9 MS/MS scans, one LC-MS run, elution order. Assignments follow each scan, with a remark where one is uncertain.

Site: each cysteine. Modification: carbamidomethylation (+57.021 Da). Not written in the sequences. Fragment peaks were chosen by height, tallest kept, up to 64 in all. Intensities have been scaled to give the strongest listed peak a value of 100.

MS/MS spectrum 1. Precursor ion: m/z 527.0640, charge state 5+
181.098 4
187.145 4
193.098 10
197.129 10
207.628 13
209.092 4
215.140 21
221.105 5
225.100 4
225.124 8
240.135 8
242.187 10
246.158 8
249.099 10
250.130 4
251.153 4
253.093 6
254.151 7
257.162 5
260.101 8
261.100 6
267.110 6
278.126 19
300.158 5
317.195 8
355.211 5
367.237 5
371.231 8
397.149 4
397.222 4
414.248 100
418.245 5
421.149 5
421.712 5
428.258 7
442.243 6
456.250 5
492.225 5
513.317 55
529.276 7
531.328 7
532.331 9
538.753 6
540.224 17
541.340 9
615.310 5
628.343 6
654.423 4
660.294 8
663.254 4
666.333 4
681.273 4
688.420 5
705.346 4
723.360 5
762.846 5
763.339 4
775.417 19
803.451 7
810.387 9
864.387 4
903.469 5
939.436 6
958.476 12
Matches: {"LKELGITAGSHSAHH[Oxidation]HESGHDPAAR": "very weak, 30%", "LKELGITAGSHSAH[Oxidation]HHESGHDPAAR": "very weak, 30%", "LKELGITAGSHSAHHH[Oxidation]ESGHDPAAR": "very weak, 5%", "another sequence or form": "very weak, 35%"}
The doubt is over which residue is modified.
Precursor neutral mass: 2630.284 Da
Fragment ions, taking the likeliest candidate:
| m/z | ion |
|---|---|
| 246.158 | y2 |
| 317.195 | y3 |
| 414.248 | y4 |
| 207.628 | y4^2+ |
| 529.276 | y5 |
| 666.333 | y6 |
| 723.360 | y7 |
| 810.387 | y8 |
| 939.436 | y9 |
| 538.753 | y10^2+ |
| 762.846 | y14^2+ |
| 242.187 | b2 |
| 371.231 | b3 |
| 541.340 | b5 |
| 654.423 | b6 |
| 397.222 | y4-NH3 |
| 705.346 | y7-H2O |
| 240.135 | int(PAA) |
| 300.158 | int(ELG) |
| 397.149 | int(SGHD) |

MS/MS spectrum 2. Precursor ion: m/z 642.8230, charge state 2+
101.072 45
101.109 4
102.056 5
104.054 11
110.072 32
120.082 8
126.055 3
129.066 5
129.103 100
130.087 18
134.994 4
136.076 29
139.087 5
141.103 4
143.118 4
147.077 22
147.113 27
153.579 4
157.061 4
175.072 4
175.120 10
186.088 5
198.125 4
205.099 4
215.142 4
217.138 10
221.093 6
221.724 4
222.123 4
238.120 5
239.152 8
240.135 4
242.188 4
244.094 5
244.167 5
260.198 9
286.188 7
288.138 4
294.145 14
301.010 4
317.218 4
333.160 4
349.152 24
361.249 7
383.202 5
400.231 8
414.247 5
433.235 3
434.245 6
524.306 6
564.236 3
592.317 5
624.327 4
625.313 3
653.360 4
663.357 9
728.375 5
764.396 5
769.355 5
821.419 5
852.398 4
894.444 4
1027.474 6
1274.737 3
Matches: {"KQDMQEYTLK with an M+1 precursor": "very strong, 99%"}
Explained intensity: 49%
Precursor neutral mass: 1283.631 Da (M+1 peak)
Fragment ions:
| m/z | ion |
|---|---|
| 147.113 | y1 |
| 260.198 | y2 |
| 361.249 | y3 |
| 524.306 | y4 |
| 653.360 | y5 |
| 1027.474 | y8 |
| 129.103 | y1-H2O |
| 130.087 | y1-NH3 |
| 242.188 | y2-H2O |
| 764.396 | y6-NH3 |
| 894.444 | y7-H2O |
| 239.152 | b2-H2O |
| 240.135 | b2-NH3 |
| 101.109 | a1 |
| 101.072 | Imm-Q |
| 102.056 | Imm-E |
| 104.054 | Imm-M |
| 136.076 | Imm-Y |

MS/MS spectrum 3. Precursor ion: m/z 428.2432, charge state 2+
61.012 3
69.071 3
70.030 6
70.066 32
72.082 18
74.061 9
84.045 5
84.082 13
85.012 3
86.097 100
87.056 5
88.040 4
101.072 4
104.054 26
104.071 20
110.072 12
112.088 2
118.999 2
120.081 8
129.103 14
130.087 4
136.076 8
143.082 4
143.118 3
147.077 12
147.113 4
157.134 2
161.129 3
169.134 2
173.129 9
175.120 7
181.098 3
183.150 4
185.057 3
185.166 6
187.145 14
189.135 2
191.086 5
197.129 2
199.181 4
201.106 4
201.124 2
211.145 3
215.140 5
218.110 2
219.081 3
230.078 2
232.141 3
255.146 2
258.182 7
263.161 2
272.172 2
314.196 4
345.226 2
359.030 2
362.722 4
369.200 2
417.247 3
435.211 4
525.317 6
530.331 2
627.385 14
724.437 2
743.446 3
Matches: {"MPPIVE[Methyl]R": "moderate, 65%", "another sequence or form": "very weak, 35%"}
Precursor neutral mass: 854.472 Da
Fragment ions:
| m/z | ion |
|---|---|
| 175.120 | y1 |
| 417.247 | y3 |
| 530.331 | y4 |
| 627.385 | y5 |
| 314.196 | y5^2+ |
| 724.437 | y6 |
| 362.722 | y6^2+ |
| 201.106 | a2 |
| 183.150 | int(PI-CO) |
| 211.145 | int(PI) |
| 70.066 | Imm-P |
| 72.082 | Imm-V |
| 86.097 | Imm-L/I |
| 104.054 | Imm-M |
| 112.088 | Imm-R-NH3 |

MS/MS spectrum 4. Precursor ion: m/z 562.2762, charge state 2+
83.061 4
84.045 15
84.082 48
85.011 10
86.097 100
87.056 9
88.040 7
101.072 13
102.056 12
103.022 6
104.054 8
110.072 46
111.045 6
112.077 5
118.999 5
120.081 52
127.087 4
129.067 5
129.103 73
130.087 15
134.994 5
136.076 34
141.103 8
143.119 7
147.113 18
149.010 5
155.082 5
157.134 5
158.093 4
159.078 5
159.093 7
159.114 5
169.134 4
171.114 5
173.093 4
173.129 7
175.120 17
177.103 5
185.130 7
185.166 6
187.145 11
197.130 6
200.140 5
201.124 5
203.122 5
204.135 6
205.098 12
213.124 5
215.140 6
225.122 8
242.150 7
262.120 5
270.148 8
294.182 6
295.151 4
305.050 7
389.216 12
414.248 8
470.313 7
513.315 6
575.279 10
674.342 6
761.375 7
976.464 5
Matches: {"FGGTSVADAE[Methyl]R": "moderate, 70%", "another sequence or form": "very weak, 30%"}
Precursor neutral mass: 1122.538 Da
Fragment ions:
| m/z | ion |
|---|---|
| 175.120 | y1 |
| 389.216 | y3 |
| 575.279 | y5 |
| 674.342 | y6 |
| 761.375 | y7 |
| 976.464 | y10 |
| 205.098 | b2 |
| 262.120 | b3 |
| 158.093 | y1-NH3 |
| 177.103 | a2 |
| 88.040 | Imm-D |
| 120.081 | Imm-F |

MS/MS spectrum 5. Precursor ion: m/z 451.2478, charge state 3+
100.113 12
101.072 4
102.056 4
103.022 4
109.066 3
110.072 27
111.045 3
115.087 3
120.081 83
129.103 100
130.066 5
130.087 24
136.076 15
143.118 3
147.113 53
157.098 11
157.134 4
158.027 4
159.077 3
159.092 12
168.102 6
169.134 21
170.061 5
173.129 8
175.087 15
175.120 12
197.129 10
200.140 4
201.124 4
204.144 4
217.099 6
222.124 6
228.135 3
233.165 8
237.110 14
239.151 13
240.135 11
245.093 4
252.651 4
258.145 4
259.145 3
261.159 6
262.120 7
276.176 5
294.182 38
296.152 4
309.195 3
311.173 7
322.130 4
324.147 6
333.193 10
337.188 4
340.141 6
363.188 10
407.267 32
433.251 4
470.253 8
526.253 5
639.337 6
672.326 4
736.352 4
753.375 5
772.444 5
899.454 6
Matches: {"QKPVNLW[Oxidation]HWK": "moderate, 75%", "another sequence or form": "very weak, 25%"}
Precursor neutral mass: 1350.722 Da
Fragment ions:
| m/z | ion |
|---|---|
| 147.113 | y1 |
| 333.193 | y2 |
| 470.253 | y3 |
| 672.326 | y4 |
| 899.454 | y6 |
| 129.103 | y1-H2O |
| 130.087 | y1-NH3 |
| 239.151 | b2-H2O |
| 240.135 | b2-NH3 |
| 337.188 | b3-NH3 |
| 101.072 | a1 |
| 311.173 | int(PVN) |
| 110.072 | Imm-H |
| 159.092 | Imm-W |

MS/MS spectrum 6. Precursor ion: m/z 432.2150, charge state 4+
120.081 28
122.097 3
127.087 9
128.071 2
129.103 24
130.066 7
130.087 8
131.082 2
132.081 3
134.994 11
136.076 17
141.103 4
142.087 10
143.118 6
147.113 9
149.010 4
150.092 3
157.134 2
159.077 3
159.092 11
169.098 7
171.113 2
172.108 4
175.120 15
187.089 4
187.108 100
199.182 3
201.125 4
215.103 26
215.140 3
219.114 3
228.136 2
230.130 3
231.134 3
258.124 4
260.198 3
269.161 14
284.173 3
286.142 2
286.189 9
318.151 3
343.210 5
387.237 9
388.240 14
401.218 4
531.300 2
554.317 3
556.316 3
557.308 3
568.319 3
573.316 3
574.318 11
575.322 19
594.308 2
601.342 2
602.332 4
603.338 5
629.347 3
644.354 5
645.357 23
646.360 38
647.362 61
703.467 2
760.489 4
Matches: unidentified
Precursor neutral mass: 1724.831 Da

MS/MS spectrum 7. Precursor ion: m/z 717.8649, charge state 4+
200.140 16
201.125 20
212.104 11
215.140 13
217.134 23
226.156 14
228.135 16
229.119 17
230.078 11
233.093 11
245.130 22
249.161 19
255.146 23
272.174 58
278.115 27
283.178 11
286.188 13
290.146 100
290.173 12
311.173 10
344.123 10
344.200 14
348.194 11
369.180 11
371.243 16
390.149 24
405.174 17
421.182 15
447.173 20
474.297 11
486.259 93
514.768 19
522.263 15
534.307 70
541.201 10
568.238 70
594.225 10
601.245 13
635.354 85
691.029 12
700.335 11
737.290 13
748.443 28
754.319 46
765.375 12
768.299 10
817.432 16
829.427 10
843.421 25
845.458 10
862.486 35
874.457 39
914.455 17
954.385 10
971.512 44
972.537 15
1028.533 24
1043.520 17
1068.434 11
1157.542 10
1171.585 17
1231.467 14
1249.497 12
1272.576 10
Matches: {"YLDKVGTTYPFVVLDNEAGME[Methyl]HLSR": "very weak, 30%", "YLDKVGTTYPFVVLDNEAGMEHLSR[Methyl]": "very weak, 10%", "another sequence or form": "weak, 60%"}
The doubt is over which residue is modified.
Precursor neutral mass: 2867.430 Da
Fragment ions, taking the likeliest candidate:
| m/z | ion |
|---|---|
| 843.421 | y7 |
| 914.455 | y8 |
| 1157.542 | y10 |
| 1272.576 | y11 |
| 249.161 | a2 |

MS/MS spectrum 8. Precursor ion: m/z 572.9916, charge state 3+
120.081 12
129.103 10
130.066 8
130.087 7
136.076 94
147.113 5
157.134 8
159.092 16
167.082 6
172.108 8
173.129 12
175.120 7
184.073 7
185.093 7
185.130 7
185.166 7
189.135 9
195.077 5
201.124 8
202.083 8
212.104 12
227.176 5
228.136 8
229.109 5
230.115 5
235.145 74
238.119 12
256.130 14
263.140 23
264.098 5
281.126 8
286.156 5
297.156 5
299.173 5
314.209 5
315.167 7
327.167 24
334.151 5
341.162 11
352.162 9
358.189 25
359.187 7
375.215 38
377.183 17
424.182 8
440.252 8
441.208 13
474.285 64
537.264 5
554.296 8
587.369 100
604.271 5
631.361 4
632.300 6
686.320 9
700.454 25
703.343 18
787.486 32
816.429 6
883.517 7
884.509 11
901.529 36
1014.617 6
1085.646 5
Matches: {"YVNPSAAINSLLVWR[Methyl]": "strong, 90%"}
Error: +9.9 ppm
Explained intensity: 84%
Source protein: Hydrazine synthase subunit alpha (kuste2861, Q1Q0T2)
Protein's organism: Kuenenia stuttgartiensis
Precursor neutral mass: 1715.953 Da
Fragment ions:
| m/z | ion |
|---|---|
| 189.135 | y1 |
| 375.215 | y2 |
| 474.285 | y3 |
| 587.369 | y4 |
| 700.454 | y5 |
| 787.486 | y6 |
| 901.529 | y7 |
| 1014.617 | y8 |
| 1085.646 | y9 |
| 263.140 | b2 |
| 377.183 | b3 |
| 703.343 | b7 |
| 816.429 | b8 |
| 172.108 | y1-NH3 |
| 358.189 | y2-NH3 |
| 883.517 | y7-H2O |
| 884.509 | y7-NH3 |
| 686.320 | b7-NH3 |
| 235.145 | a2 |
| 157.134 | int(AI-CO) |
| 167.082 | int(PS-H2O) |
| 173.129 | int(SL-CO) |
| 184.073 | int(NS-H2O) |
| 185.093 | int(PS) |
| 185.130 | int(AI) |
| 201.124 | int(SL) |
| 202.083 | int(NS) |
| 212.104 | int(NP) |
| 227.176 | int(LL) |
| 228.136 | int(IN) |
| 230.115 | int(SAA) |
| 238.119 | int(PSA-H2O) |
| 256.130 | int(PSA) |
| 286.156 | int(VW) |
| 297.156 | int(INS-H2O) |
| 299.173 | int(AIN) |
| 314.209 | int(SLL) |
| 315.167 | int(INS) |
| 327.167 | int(PSAA) |
| 440.252 | int(PSAAI) |
| 554.296 | int(PSAAIN) |
| 136.076 | Imm-Y |
| 159.092 | Imm-W |

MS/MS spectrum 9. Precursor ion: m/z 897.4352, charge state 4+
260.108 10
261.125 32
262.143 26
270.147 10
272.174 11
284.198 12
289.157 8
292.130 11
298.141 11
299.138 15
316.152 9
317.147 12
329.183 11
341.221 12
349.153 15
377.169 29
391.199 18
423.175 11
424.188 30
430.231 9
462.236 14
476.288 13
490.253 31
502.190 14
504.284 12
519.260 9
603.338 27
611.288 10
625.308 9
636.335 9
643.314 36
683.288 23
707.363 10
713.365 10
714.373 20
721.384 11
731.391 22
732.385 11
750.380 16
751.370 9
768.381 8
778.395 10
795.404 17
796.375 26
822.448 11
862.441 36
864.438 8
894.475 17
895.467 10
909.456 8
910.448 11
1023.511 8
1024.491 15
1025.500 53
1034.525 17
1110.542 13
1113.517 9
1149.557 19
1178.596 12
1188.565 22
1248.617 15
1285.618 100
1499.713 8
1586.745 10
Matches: {"GIIGYQYVESDGSTVTSQLSDVPYYMQILDDK with an M+2 precursor": "strong, 95%"}
Explained intensity: 71%
Source protein: Hydrazine synthase subunit alpha (kuste2861, Q1Q0T2)
Protein's organism: Kuenenia stuttgartiensis
Precursor neutral mass: 3585.712 Da (M+2 peak)
Fragment ions:
| m/z | ion |
|---|---|
| 262.143 | y2 |
| 377.169 | y3 |
| 490.253 | y4 |
| 603.338 | y5 |
| 731.391 | y6 |
| 862.441 | y7 |
| 1025.500 | y8 |
| 1188.565 | y9 |
| 1285.618 | y10 |
| 643.314 | y10^2+ |
| 1499.713 | y12 |
| 1586.745 | y13 |
| 284.198 | b3 |
| 341.221 | b4 |
| 504.284 | b5 |
| 795.404 | b7 |
| 894.475 | b8 |
| 1023.511 | b9 |
| 1110.542 | b10 |
| 714.373 | y6-NH3 |
| 476.288 | a5 |
| 260.108 | int(MQ) |
| 261.125 | int(PY) |
| 292.130 | int(YQ) |
| 298.141 | int(VES-H2O) |
| 299.138 | int(TSQ-H2O) |
| 316.152 | int(VES) |
| 317.147 | int(TSQ) |
| 329.183 | int(SQL) |
| 349.153 | int(GYQ) |
| 391.199 | int(QYV) |
| 424.188 | int(PYY) |
| 430.231 | int(TSQL) |
| 462.236 | int(IGYQ) |
| 683.288 | int(PYYMQ) |
| 796.375 | int(PYYMQI) |

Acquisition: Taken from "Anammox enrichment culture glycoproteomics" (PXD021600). Species listed for the study: Candidatus Kuenenia stuttgartensis and Candidatus Brocadia sapporoensis. Experimental condition: material: enrichment culture biomass. Peptides were produced with trypsin as the protease. Mass spectrometer: Q Exactive. Fragmentation method: HCD.